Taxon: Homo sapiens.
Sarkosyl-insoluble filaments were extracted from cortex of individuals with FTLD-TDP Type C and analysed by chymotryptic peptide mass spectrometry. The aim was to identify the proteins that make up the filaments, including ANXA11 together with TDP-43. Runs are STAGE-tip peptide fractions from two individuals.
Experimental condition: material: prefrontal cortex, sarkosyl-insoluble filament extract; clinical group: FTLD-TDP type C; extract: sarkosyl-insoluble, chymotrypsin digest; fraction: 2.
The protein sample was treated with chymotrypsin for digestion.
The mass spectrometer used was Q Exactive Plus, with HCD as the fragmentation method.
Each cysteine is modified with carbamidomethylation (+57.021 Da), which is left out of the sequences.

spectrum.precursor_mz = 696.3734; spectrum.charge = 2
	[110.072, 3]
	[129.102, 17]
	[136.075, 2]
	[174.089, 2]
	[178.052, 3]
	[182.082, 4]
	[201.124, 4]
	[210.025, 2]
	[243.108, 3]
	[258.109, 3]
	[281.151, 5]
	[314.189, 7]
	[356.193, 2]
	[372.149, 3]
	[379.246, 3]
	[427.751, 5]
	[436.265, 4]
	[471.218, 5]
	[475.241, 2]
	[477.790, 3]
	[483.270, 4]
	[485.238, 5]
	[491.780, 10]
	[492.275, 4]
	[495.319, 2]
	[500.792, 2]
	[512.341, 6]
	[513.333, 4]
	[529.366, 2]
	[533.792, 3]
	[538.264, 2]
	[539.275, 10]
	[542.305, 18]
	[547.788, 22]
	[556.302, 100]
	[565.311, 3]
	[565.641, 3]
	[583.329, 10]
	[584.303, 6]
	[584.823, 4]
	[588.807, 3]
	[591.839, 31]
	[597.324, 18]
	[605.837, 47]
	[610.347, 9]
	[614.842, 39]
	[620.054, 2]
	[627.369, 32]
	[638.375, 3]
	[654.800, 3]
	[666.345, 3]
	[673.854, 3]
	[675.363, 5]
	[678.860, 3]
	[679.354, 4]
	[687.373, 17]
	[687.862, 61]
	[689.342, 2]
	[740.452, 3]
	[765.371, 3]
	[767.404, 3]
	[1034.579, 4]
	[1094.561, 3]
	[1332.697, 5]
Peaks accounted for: 182.08 (y1) | 281.15 (y2) | 765.37 (y6) | 512.34 (b4) | 627.37 (b5) | 314.19 (b5²⁺) | 740.45 (b6) | 427.75 (b7²⁺) | 491.78 (b8²⁺) | 556.30 (b9²⁺) | 605.84 (b10²⁺) | 495.32 (b4-NH3) | 610.35 (b5-NH3) | 483.27 (b8-NH3²⁺) | 1094.56 (b9-NH3) | 547.79 (b9-NH3²⁺) | 597.32 (b10-NH3²⁺) | 687.37 (precursor-H2O²⁺) | 687.86 (precursor-NH3²⁺) | 243.11 (int NQ) | 258.11 (int QE) | 356.19 (int INQ) | 372.15 (int NQE) | 471.22 (int DINQ) | 485.24 (int INQE) | 136.08 (immonium Y)
Interpretation: RRAKDINQEVY
Assignment confidence: very strong
Alternatives: none
Modified residues: none
Theoretical neutral mass: 1390.7317 Da
Bonds covered: 7 of 10
Order not shown by the fragments: R1-K4